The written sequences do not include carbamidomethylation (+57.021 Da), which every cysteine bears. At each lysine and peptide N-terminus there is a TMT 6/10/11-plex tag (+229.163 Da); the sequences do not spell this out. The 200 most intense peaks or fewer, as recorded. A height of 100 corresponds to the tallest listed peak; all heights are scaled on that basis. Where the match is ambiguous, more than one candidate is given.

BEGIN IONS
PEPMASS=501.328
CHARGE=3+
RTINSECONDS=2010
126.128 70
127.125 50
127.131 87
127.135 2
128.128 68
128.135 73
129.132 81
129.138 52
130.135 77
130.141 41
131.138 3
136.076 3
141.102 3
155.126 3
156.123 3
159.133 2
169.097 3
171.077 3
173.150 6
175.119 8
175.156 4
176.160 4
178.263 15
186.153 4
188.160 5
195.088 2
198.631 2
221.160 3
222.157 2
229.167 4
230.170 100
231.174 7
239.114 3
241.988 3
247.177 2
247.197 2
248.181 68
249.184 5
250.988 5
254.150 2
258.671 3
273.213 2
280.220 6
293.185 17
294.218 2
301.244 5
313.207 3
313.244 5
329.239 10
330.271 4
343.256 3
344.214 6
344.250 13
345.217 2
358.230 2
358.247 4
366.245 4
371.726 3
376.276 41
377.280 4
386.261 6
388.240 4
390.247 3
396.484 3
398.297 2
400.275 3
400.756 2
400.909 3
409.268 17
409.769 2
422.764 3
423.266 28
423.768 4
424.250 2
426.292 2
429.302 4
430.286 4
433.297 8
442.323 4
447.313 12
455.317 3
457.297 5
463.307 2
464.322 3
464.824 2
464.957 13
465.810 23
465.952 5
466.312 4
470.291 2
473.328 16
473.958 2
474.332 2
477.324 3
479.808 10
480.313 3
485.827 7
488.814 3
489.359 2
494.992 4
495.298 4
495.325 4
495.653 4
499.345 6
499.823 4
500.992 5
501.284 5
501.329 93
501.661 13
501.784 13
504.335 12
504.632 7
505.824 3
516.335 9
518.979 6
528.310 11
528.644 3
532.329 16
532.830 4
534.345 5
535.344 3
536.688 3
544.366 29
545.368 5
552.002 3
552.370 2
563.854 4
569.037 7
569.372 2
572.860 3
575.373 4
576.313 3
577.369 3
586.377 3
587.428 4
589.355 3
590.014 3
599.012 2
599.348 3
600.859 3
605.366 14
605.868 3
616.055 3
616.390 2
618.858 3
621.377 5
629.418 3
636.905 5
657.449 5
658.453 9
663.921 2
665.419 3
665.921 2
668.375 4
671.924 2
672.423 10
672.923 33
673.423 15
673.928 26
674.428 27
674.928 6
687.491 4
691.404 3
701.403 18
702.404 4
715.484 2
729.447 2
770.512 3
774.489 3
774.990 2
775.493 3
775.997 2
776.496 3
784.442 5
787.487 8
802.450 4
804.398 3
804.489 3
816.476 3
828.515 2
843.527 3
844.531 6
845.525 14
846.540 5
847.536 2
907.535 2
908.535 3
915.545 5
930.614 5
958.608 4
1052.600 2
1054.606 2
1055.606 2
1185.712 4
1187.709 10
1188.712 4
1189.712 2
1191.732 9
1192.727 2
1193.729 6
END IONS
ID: KSGNLPAK (firm, 99%)
Modifications: only the fixed ones; Monoisotopic mass: 1500.9596 Da; Matched intensity: 53%; Backbone bonds with an ion: 7 of 7
Peaks accounted for:
  376.276 y1
  447.313 y2
  544.366 y3
  657.449 y4
  828.515 y6
  915.545 y7
  587.428 b1
  294.218 b1++
  366.245 b3++
  845.525 b4
  423.266 b4++
  958.608 b5
  479.808 b5++
  563.854 b7++
  429.302 y2-H2O
  430.286 y2-NH3
  930.614 a5
  495.653 prec-NH3+++
  501.329 prec+++
  230.170 whole tag
  126.128 tag reporter
  127.125 tag reporter
  127.131 tag reporter
  127.135 tag reporter
  128.128 tag reporter
  128.135 tag reporter
  129.132 tag reporter
  129.138 tag reporter
  130.135 tag reporter
  130.141 tag reporter
  131.138 tag reporter
  231.174 whole tag isotope
  377.280 y1 isotope
  423.768 b4++ isotope
  480.313 b5++ isotope
  501.661 prec+++ isotope
  545.368 y3 isotope

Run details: The sample comes from Cricetulus griseus. The proteins were cleaved with trypsin. Fragmentation: HCD; instrument: Orbitrap Fusion Lumos.